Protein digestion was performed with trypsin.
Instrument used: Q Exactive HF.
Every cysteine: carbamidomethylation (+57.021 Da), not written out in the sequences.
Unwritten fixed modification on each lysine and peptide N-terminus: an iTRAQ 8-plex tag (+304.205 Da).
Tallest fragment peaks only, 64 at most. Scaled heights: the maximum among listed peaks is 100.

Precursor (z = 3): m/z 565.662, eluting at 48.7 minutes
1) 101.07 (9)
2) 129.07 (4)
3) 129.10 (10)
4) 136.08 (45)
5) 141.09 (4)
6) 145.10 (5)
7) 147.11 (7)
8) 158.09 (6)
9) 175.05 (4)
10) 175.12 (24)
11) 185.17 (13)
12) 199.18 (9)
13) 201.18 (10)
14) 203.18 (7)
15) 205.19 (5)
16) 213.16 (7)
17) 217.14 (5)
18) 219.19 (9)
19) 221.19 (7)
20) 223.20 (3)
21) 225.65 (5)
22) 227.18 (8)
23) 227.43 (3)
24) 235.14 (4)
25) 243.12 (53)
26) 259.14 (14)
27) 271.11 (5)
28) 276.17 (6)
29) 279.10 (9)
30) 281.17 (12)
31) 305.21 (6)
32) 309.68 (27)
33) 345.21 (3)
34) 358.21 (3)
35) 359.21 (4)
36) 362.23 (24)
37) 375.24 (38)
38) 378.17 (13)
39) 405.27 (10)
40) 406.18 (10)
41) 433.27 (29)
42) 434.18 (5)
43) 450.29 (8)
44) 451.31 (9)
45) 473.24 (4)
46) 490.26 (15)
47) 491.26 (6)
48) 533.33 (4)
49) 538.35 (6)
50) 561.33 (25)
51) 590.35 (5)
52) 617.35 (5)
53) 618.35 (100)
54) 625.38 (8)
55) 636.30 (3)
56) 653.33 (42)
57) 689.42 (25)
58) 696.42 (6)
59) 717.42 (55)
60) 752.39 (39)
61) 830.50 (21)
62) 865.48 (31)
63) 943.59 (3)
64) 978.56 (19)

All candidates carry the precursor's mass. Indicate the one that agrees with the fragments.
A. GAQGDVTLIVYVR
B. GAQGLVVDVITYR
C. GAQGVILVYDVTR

Answer C: GAQGVILVYDVTR.

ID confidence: high, 99%
Matched peaks: 618.35 = b4, 717.42 = b5, 136.08 = Y immonium, 653.33 = y5, 752.39 = y6, 375.24 = y3, 865.48 = y7, 433.27 = b2, 561.33 = b3, 689.42 = a5, 362.23 = b1, 175.12 = y1, 830.50 = b6, 978.56 = y8, 490.26 = y4, 259.14 = y2-NH3, 185.17 = int VI-CO, 378.17 = int VYD, 405.27 = a2, 101.07 = Q immonium, 279.10 = int YD, 199.18 = int IL-CO, 227.18 = int IL, 213.16 = int VI, 158.09 = y1-NH3, 276.17 = y2, 590.35 = a4, 473.24 = y4-NH3, 943.59 = b7, 358.21 = y3-NH3, 636.30 = y5-NH3